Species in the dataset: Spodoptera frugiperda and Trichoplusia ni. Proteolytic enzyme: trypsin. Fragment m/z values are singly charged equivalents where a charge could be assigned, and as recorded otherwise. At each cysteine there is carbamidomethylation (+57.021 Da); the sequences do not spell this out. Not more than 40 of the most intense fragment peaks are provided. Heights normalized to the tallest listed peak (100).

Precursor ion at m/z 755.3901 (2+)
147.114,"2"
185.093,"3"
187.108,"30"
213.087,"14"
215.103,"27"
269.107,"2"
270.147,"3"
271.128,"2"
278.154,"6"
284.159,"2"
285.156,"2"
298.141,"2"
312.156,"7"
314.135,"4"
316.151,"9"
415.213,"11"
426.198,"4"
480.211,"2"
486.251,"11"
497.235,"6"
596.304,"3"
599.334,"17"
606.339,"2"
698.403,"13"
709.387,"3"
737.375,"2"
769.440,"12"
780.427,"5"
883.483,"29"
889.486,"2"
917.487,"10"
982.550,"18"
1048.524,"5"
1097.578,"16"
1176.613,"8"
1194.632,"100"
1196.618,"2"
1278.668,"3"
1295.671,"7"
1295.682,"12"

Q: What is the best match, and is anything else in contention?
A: DVTPDVNAVLAHMK
Confidence: near certain, 99%

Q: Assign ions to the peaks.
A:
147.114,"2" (y1)
185.093,"3" (int(PD-CO))
187.108,"30" (a2)
213.087,"14" (int(PD))
215.103,"27" (b2)
269.107,"2" (int(HM))
270.147,"3" (?)
271.128,"2" (?)
278.154,"6" (y2)
284.159,"2" (?)
285.156,"2" (int(VNA))
298.141,"2" (b3-H2O)
312.156,"7" (int(PDV))
314.135,"4" (int(TPD))
316.151,"9" (b3)
415.213,"11" (y3)
426.198,"4" (int(PDVN))
480.211,"2" (?)
486.251,"11" (y4)
497.235,"6" (int(PDVNA))
596.304,"3" (int(PDVNAV))
599.334,"17" (y5)
606.339,"2" (?)
698.403,"13" (y6)
709.387,"3" (?)
737.375,"2" (?)
769.440,"12" (y7)
780.427,"5" (?)
883.483,"29" (y8)
889.486,"2" (?)
917.487,"10" (?)
982.550,"18" (y9)
1048.524,"5" (?)
1097.578,"16" (y10)
1176.613,"8" (y11-H2O)
1194.632,"100" (y11)
1196.618,"2" (?)
1278.668,"3" (?)
1295.671,"7" (?)
1295.682,"12" (y12)

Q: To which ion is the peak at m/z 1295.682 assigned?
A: That's y12 at m/z 1295.682, in other words the last 12 residues (TPDVNAVLAHMK), charge 1+.